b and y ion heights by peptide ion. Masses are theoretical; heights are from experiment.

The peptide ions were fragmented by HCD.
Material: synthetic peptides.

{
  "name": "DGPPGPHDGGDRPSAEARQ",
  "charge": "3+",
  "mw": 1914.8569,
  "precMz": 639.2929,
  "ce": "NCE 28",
  "m_z": [147.076, 173.056, 252.132, 270.108, 367.161, 374.215, 379.693, 424.183, 457.744, 503.257, 521.235, 543.768, 572.279, 574.294, 579.750, 628.276, 629.792, 658.294, 661.326, 698.322, 746.848, 758.379, 771.832, 773.321, 775.359, 807.351, 823.885, 830.343, 872.411, 887.364, 914.480, 1002.391, 1143.550],
  "height": [24, 16, 30, 140, 29, 97, 20, 51, 96, 6, 5, 13, 281, 7, 69, 14, 94, 26, 5, 36, 288, 76, 64, 45, 329, 9, 1000, 7, 27, 6, 9, 13, 10],
  "annotation": ["y1", "b2", "y4^2", "b3", "b4", "y3", "y7^2", "b5", "y8^2", "y4", "b6", "y10^2", "y11^2", "y5", "b12^2", "b13^2", "y12^2", "b7", "y6", "y13^2", "y14^2", "y7", "b16^2", "b8", "y15^2", "b17^2", "y16^2", "b9", "y17^2", "b10", "y8", "b11", "y11"]
}

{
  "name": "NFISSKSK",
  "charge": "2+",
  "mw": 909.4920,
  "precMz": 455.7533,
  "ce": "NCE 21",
  "m_z": [147.113, 234.145, 262.119, 325.198, 375.203, 398.732, 449.272, 536.304, 649.388],
  "height": [65, 37, 657, 36, 273, 166, 63, 658, 1000],
  "annotation": ["y1", "y2", "b2", "y6^2", "b3", "y7^2", "y4", "y5", "y6"]
}

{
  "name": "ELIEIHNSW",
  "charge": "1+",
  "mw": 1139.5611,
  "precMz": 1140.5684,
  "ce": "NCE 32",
  "m_z": [205.097, 243.134, 356.218, 485.261, 543.231, 598.345, 656.315, 735.404, 785.358, 849.446, 936.479],
  "height": [50, 475, 426, 688, 1000, 176, 139, 427, 87, 302, 185],
  "annotation": ["y1", "b2", "b3", "b4", "y4", "b5", "y5", "b6", "y6", "b7", "b8"]
}

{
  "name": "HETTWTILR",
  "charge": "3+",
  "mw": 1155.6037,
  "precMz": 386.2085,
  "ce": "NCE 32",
  "m_z": [175.119, 201.147, 251.671, 267.109, 288.203, 368.156, 401.287, 502.335, 688.414],
  "height": [907, 38, 15, 951, 950, 76, 1000, 941, 22],
  "annotation": ["y1", "y3^2", "y4^2", "b2", "y2", "b3", "y3", "y4", "y5"]
}

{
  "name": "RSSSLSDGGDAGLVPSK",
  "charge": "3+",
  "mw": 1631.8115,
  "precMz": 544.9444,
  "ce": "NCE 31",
  "m_z": [147.113, 234.145, 244.140, 266.148, 309.664, 331.198, 336.208, 367.177, 393.721, 395.688, 418.204, 424.199, 430.266, 481.712, 517.231, 531.289, 543.350, 545.742, 600.372, 618.321, 671.409, 733.348, 786.436, 790.369, 843.457, 847.390, 900.479, 962.417, 1015.505, 1090.476, 1102.537, 1203.560],
  "height": [202, 103, 17, 25, 15, 1000, 17, 7, 7, 31, 174, 21, 191, 46, 42, 312, 47, 48, 330, 166, 134, 173, 50, 57, 34, 68, 40, 152, 13, 146, 10, 55],
  "annotation": ["y1", "y2", "b2", "b5^2", "b6^2", "y3", "y7^2", "b7^2", "y8^2", "b8^2", "b4", "b9^2", "y4", "b10^2", "b11^2", "b5", "y5", "b12^2", "y6", "b6", "y7", "b7", "y8", "b8", "y9", "b9", "y10", "b10", "y11", "b12", "y12", "b13"]
}

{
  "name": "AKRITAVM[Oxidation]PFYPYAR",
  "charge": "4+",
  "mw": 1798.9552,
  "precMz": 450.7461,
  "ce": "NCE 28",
  "m_z": [175.119, 246.156, 253.640, 296.509, 321.208, 335.171, 370.742, 409.219, 444.260, 457.232, 492.787, 506.272, 566.321, 641.409, 647.852, 669.336, 740.478, 816.404, 887.513, 913.457, 1131.634],
  "height": [51, 34, 232, 194, 7, 15, 227, 113, 768, 7, 207, 1000, 264, 8, 34, 286, 47, 4, 71, 8, 5],
  "annotation": ["y1", "y2", "y4^2", "b8^3", "b6^2", "y5^2", "b7^2", "y3", "b8^2", "y7^2", "b9^2", "y4", "b10^2", "b6", "b11^2", "y5", "b7", "y6", "b8", "y7", "b10"]
}

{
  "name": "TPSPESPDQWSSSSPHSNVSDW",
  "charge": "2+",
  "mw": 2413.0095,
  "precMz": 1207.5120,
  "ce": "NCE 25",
  "m_z": [199.108, 286.140, 512.235, 599.267, 707.299, 811.347, 854.366, 897.882, 908.382, 939.405, 941.411, 951.898, 954.903, 1004.438, 1028.443, 1047.954, 1064.946, 1105.467, 1108.462, 1115.475, 1125.485, 1156.988, 1202.507, 1212.517, 1289.539, 1299.549, 1473.613, 1475.619, 1707.724, 1815.757, 1902.789],
  "height": [116, 73, 264, 346, 58, 231, 57, 78, 74, 131, 537, 107, 197, 667, 156, 248, 1000, 925, 733, 126, 141, 231, 179, 92, 219, 70, 138, 62, 73, 120, 66],
  "annotation": ["b2", "b3", "b5", "b6", "y6", "b8", "b16^2", "b17^2", "y16^2", "b9", "y8", "y17^2", "b18^2", "b19^2", "y9", "b20^2", "y19^2", "b21^2", "y20^2", "y10", "b10", "y21^2", "y11", "b11", "y12", "b12", "b14", "y13", "b16", "y16", "y17"]
}

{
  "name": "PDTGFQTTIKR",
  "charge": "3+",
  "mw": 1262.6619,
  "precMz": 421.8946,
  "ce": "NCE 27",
  "m_z": [175.119, 208.653, 213.087, 259.176, 303.214, 309.700, 314.135, 371.156, 373.730, 416.298, 447.264, 475.775, 517.346, 518.225, 526.298, 583.812, 618.393, 646.283, 746.452, 893.520, 950.542],
  "height": [251, 47, 395, 120, 241, 120, 115, 156, 88, 359, 169, 427, 616, 250, 820, 1000, 845, 98, 309, 49, 99],
  "annotation": ["y1", "y3^2", "b2", "y4^2", "y2", "y5^2", "b3", "b4", "y6^2", "y3", "y7^2", "y8^2", "y4", "b5", "y9^2", "y10^2", "y5", "b6", "y6", "y7", "y8"]
}

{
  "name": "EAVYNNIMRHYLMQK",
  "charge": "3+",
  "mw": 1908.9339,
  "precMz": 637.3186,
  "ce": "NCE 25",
  "m_z": [136.075, 147.113, 201.087, 300.155, 519.296, 553.784, 610.326, 667.347, 682.359, 724.368, 805.900, 818.392, 819.418, 855.434, 882.421, 890.953],
  "height": [180, 102, 212, 43, 32, 38, 51, 202, 35, 487, 1000, 38, 42, 640, 111, 53],
  "annotation": ["Imm-Y", "y1", "b2", "b3", "y4", "y8^2", "y9^2", "y10^2", "y5", "y11^2", "y12^2", "b13^2", "y6", "y13^2", "b14^2", "y14^2"]
}

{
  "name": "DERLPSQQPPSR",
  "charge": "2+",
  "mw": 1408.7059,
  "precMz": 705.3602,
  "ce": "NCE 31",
  "m_z": [175.119, 245.077, 401.178, 448.733, 456.257, 477.736, 514.262, 583.325, 584.315, 647.847, 698.347, 799.406, 826.405, 896.458, 954.464, 1009.543, 1235.601],
  "height": [27, 7, 52, 18, 67, 5, 27, 117, 8, 1000, 7, 9, 8, 156, 77, 56, 15],
  "annotation": ["y1", "b2", "b3", "y8^2", "y4", "b8^2", "b4", "y10^2", "y5", "y11^2", "b6", "y7", "b7", "y8", "b8", "y9", "b11"]
}